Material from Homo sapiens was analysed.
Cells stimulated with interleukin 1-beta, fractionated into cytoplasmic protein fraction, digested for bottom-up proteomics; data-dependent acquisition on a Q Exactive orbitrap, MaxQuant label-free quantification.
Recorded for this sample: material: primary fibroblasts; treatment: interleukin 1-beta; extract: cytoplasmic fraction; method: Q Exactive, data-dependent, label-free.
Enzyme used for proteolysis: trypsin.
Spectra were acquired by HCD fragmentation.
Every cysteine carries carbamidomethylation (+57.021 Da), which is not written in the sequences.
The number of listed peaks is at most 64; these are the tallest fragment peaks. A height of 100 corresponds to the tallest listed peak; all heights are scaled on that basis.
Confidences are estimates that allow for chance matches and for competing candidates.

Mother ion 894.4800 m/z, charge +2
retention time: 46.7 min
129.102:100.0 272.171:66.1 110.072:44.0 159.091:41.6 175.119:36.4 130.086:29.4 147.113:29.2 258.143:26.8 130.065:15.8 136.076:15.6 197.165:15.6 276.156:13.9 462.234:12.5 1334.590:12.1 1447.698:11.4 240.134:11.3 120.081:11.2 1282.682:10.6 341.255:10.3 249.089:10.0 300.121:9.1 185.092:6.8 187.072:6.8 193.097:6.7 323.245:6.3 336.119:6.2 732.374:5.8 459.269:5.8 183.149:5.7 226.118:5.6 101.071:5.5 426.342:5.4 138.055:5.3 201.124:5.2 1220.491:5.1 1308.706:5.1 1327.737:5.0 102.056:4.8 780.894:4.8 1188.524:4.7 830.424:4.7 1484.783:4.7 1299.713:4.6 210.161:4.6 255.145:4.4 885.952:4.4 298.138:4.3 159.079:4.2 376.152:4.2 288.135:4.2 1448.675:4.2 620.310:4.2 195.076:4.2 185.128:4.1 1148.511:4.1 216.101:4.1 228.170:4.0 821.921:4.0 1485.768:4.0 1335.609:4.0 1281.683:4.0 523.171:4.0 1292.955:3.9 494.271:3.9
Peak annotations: 147.113 y_1 +K; 276.156 y_2 +E; 462.234 y_3 +W; 620.310 y_5 +GT; 1447.698 y_11; 780.894 y_12^2 +I; 830.424 y_13^2 +V; 228.170 b_2 +KV; 341.255 b_3 +I; 129.102 y_1-H2O; 130.086 y_1-NH3; 258.143 y_2-H2O; 821.921 y_13-NH3^2; 210.161 b_2-H2O; 323.245 b_3-H2O; 1308.706 b_11-H2O; 102.056 Imm-E; 159.091 Imm-W
Match: KVIIWREENGTWEK (prob. 0.99)
Modified residues: none | Formula: C82H126N22O23 | Calculated mass: 1786.9366 Da | Precursor error: +4.9 ppm | Cleavages seen: 7 of 13 | Protein: Protein SEC13 homolog (SEC13, P55735) | Protein's organism: Homo sapiens | Measured neutral mass: 1786.945 Da | Residues whose order the peaks leave open: I4-N9, G10-T11